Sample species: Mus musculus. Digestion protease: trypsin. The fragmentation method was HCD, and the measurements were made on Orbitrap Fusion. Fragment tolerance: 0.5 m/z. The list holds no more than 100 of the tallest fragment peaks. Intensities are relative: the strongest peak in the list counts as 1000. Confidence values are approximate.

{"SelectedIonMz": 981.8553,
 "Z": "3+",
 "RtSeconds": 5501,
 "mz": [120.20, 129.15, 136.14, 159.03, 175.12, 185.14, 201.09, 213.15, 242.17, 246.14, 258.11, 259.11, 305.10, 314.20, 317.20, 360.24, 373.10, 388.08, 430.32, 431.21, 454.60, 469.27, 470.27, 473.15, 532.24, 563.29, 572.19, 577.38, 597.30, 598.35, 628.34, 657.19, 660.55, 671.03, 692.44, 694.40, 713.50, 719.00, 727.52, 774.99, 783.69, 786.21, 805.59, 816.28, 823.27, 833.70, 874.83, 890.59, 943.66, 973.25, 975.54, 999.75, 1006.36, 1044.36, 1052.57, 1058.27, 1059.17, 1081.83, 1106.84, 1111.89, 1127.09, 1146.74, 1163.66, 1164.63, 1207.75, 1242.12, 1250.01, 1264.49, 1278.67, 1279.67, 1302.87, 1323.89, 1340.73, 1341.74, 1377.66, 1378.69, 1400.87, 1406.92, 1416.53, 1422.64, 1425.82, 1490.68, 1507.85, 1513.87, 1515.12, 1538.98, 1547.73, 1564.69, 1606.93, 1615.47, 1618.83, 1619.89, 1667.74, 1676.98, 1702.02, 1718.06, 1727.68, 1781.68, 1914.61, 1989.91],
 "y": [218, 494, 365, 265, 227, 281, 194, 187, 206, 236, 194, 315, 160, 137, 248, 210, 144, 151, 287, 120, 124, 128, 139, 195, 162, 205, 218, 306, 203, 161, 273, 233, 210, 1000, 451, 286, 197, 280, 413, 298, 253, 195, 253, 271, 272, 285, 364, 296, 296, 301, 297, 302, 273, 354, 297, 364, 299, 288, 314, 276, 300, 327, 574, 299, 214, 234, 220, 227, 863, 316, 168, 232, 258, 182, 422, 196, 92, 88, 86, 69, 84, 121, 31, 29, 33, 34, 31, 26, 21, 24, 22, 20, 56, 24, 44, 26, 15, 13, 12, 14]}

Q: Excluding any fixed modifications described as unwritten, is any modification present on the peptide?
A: No modifications to list.

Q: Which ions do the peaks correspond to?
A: y1 +R at 175.12, y2 +A at 246.14, y3 +A at 317.20, y3²⁺ at 159.03, y4 +L at 430.32, y5 +F at 577.38, y6 +D at 692.44, y7 +I at 805.59, y10 +TEQ at 1163.66, y11 +D at 1278.67, y12 +V at 1377.66, y13 +L at 1490.68, b2 +IA at 185.14, b4 +RQ at 469.27, b6 +PQ at 694.40, b12 at 1340.73, b12²⁺ at 671.03, b13²⁺ +I at 727.52, b15²⁺ +LV at 833.70, b18²⁺ +DTE at 1006.36, y17-H2O²⁺ at 973.25, y25-H2O²⁺ at 1406.92, b14-H2O²⁺ at 774.99, a14 at 1538.98, imm(F) at 120.20, y10 isotope at 1164.63, y11 isotope at 1279.67, b12 isotope at 1341.74, y12 isotope at 1378.69

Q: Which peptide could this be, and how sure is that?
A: IARQPQSTVTEEILVDTEQIDFLAAR
Confidence: 0.99

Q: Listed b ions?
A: b2, b4, b6, b12, b13, b15 and b18.

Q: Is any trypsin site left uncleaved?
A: Total missed: 1 (after R3).

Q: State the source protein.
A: Mitotic interactor and substrate of PLK1 (Misp, Q9D279), residues 142 to 167.

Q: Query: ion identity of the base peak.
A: m/z: 671.03 | Ion: b12²⁺ | Description: the first 12 residues (IARQPQSTVTEE), charge 2+